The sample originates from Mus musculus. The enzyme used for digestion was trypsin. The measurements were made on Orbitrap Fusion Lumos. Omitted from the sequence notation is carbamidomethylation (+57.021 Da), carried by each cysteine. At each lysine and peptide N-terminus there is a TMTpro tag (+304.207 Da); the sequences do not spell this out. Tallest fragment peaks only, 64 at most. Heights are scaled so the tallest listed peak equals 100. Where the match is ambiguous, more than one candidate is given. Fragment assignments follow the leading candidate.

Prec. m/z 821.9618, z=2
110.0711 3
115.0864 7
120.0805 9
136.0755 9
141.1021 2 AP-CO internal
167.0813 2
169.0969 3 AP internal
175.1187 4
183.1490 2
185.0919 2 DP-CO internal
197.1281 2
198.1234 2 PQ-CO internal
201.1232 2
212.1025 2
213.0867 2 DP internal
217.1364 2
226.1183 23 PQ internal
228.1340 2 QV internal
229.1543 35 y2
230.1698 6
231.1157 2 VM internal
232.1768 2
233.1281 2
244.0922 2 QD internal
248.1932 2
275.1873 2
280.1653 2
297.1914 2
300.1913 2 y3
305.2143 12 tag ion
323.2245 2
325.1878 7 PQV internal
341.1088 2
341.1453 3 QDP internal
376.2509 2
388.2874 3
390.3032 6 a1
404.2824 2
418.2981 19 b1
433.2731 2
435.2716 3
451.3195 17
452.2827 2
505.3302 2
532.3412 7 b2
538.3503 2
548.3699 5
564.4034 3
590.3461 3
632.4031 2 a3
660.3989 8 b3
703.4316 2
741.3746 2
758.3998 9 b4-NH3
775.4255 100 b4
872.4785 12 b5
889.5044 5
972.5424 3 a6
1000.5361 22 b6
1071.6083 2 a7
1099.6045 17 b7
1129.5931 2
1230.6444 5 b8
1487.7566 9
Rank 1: INQDPQVMLAPL
Probability: 99%
Close rivals: -
PTMs: only the fixed ones | Monoisotopic mass: 1641.9085 Da | Mass error: +0.4 ppm | Share of listed intensity explained: 70% | Stretches of unproven order: P11-L12